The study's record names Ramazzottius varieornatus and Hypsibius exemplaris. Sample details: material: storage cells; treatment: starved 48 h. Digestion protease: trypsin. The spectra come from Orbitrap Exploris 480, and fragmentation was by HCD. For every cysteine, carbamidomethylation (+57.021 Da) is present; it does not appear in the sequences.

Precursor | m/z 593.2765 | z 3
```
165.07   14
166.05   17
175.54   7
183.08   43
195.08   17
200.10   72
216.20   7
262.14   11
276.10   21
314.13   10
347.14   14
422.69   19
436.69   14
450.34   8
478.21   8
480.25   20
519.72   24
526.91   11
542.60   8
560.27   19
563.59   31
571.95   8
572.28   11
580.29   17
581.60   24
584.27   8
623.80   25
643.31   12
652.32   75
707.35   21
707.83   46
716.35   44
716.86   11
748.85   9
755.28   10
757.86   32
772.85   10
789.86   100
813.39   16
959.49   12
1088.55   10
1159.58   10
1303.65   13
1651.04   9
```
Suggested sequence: AQM[Oxidation]QGSAEGDRLQQDK [secure]
Modified residues: oxidation on M3 | Theoretical neutral mass: 1776.8061 Da | Precursor mass error: +0.9 ppm | Explained intensity: 66% | Bond coverage: 8 of 15 | Taxon: Ramazzottius varieornatus | Observed mass: 1776.808 Da | Residues whose order the peaks leave open: A1-Q2, G9-Q14, D15-K16
Annotated peaks:
262.14,y2
959.49,y8
480.25,y8++
1088.55,y9
1159.58,y10
580.29,y10++
623.80,y11++
652.32,y12++
716.35,y13++
789.86,y14++
526.91,y14+++
200.10,b2
347.14,b3
643.31,y12-H2O++
707.35,y13-H2O++
707.83,y13-NH3++
757.86,y14-CH4SO++
183.08,b2-NH3
571.95,parent-CH4SO+++
276.10,internal QM[Oxidation]
572.28,parent-CH4SO+++ M+1